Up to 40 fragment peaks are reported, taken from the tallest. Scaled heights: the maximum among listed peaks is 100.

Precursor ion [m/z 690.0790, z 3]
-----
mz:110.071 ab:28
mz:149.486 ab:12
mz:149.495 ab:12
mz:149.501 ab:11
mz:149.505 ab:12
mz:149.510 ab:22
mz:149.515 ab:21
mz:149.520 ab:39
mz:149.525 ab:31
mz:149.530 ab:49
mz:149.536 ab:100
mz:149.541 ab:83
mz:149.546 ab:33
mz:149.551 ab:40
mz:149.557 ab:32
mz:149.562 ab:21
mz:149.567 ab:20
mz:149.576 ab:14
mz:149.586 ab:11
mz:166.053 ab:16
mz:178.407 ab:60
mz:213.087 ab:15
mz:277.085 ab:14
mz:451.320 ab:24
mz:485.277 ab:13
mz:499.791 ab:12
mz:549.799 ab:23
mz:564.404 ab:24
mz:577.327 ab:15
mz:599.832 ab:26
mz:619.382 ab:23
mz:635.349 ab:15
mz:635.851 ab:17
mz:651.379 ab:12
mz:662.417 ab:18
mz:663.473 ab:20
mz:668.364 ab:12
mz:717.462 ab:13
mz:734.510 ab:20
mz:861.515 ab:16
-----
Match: [+304.2071]-WLLHDEVHAVLK[+304.2071]
ID confidence: 0.99
Modified residues: a TMTpro tag on the N-terminus and a TMTpro tag on K12 | Formula: C85[13C]14H156N20[15N]4O23 | Calculated mass: 2067.2126 Da | Mass error: +1.2 ppm | Share of listed intensity explained: 16% | Bond coverage: 7 of 11 | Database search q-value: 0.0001 | Source protein: Protein rogdi homolog (ROGDI, Q9GZN7) | Protein positions: 21-32 | Order not shown by the fragments: W1-L3, H4-D5, V7-H8
Labelled peaks:
-----
mz:110.071 ab:28 [imm. H]
mz:149.486 ab:12 [n/a]
mz:149.495 ab:12 [n/a]
mz:149.501 ab:11 [n/a]
mz:149.505 ab:12 [n/a]
mz:149.510 ab:22 [n/a]
mz:149.515 ab:21 [n/a]
mz:149.520 ab:39 [n/a]
mz:149.525 ab:31 [n/a]
mz:149.530 ab:49 [n/a]
mz:149.536 ab:100 [n/a]
mz:149.541 ab:83 [n/a]
mz:149.546 ab:33 [n/a]
mz:149.551 ab:40 [n/a]
mz:149.557 ab:32 [n/a]
mz:149.562 ab:21 [n/a]
mz:149.567 ab:20 [n/a]
mz:149.576 ab:14 [n/a]
mz:149.586 ab:11 [n/a]
mz:166.053 ab:16 [n/a]
mz:178.407 ab:60 [n/a]
mz:213.087 ab:15 [n/a]
mz:277.085 ab:14 [n/a]
mz:451.320 ab:24 [y1]
mz:485.277 ab:13 [b5++]
mz:499.791 ab:12 [n/a]
mz:549.799 ab:23 [b6++]
mz:564.404 ab:24 [y2]
mz:577.327 ab:15 [n/a]
mz:599.832 ab:26 [n/a]
mz:619.382 ab:23 [n/a]
mz:635.349 ab:15 [n/a]
mz:635.851 ab:17 [n/a]
mz:651.379 ab:12 [n/a]
mz:662.417 ab:18 [n/a]
mz:663.473 ab:20 [y3]
mz:668.364 ab:12 [n/a]
mz:717.462 ab:13 [b3]
mz:734.510 ab:20 [y4]
mz:861.515 ab:16 [n/a]
-----

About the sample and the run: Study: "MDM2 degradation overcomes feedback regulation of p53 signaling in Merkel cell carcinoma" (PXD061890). organism=Homo sapiens. Cleavage enzyme: trypsin. Run on Orbitrap Fusion Lumos, fragmented with HCD.